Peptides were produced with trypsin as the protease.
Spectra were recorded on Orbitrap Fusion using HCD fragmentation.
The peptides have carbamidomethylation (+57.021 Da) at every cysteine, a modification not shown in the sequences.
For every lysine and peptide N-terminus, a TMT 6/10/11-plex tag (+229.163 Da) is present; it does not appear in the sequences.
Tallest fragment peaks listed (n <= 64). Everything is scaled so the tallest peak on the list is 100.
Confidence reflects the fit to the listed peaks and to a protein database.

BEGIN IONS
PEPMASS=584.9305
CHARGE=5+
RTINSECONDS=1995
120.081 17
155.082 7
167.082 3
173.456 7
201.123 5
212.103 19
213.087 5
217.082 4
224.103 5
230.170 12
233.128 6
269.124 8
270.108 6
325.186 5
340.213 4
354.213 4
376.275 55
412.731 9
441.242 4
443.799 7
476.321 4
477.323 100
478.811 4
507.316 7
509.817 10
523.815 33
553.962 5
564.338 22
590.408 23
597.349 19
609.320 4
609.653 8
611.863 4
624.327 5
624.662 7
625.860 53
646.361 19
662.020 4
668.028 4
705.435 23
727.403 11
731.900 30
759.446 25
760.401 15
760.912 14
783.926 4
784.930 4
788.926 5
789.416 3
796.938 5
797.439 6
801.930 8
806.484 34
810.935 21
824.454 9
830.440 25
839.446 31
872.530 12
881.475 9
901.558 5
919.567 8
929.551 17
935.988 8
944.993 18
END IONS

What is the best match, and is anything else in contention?
KIWCFGPDGTGPNILTDITK [near certain, 99%]

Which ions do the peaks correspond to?
376.275 is y(1), 477.323 is y(2), 590.408 is y(3), 705.435 is y(4), 806.484 is y(5), 919.567 is y(6), 443.799 is b(3)++, 523.815 is b(4)++, 597.349 is b(5)++, 625.860 is b(6)++, 731.900 is b(8)++, 810.935 is b(10)++, 839.446 is b(11)++, 944.993 is b(13)++, 901.558 is y(6)-H2O, 801.930 is b(10)-H2O++, 830.440 is b(11)-H2O++, 935.988 is b(13)-H2O++, 155.082 is GP internal, 212.103 is PN internal, 213.087 is PD internal, 217.082 is TD internal, 269.124 is GPN internal, 270.108 is GPD internal, 325.186 is PNI internal, 120.081 is imm. F, 230.170 is whole tag

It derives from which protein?
Elongation factor 2 (EEF2, P13639), residues 648 to 667.

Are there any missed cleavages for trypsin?
n = 1; after K1.

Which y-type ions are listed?
y1, y2, y3, y4, y5 and y6.